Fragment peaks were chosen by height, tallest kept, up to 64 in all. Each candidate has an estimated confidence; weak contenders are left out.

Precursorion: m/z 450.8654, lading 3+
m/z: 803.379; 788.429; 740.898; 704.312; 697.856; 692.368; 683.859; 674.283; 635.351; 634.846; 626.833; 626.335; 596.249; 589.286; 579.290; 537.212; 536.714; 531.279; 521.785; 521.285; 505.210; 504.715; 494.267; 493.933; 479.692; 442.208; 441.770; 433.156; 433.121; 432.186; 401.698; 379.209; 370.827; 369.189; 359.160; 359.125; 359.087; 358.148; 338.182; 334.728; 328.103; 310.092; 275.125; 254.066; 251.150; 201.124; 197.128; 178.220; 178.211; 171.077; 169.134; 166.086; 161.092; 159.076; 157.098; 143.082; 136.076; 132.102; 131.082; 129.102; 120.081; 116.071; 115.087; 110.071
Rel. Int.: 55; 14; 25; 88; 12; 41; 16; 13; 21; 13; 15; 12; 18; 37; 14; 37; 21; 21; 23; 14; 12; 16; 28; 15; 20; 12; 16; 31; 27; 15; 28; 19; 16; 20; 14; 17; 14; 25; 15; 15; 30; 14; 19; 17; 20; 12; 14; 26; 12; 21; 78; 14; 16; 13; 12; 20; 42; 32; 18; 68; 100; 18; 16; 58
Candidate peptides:
  HHDFHHM(ox)NFI (near certain, 99%)
Molecular formula: C61H79N19O15S
Error: +1.5 ppm
Cleavages seen: 5 of 9
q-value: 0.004
Protein match: Methylsterol monooxygenase 1 (MSMO1, Q15800)
Neutral mass: 1349.574 Da
Peak identities: Imm-H = 110.071; Imm-F = 120.081; y1+ = 132.102; b2+ = 275.125; b7++ = 479.692; b8++ = 536.714; b5+ = 674.283

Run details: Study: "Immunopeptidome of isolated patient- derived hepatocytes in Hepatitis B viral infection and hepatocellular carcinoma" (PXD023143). Taxon: Homo sapiens. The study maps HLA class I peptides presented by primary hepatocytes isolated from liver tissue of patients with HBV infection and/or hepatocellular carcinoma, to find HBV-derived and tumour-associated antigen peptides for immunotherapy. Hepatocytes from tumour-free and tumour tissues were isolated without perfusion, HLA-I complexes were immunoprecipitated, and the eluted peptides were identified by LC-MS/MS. Conditions of this sample: extract: HLA-I bound peptides (immunoprecipitation). Prep note: protease digestion skipped. Data were collected with HCD fragmentation on Orbitrap Fusion Lumos.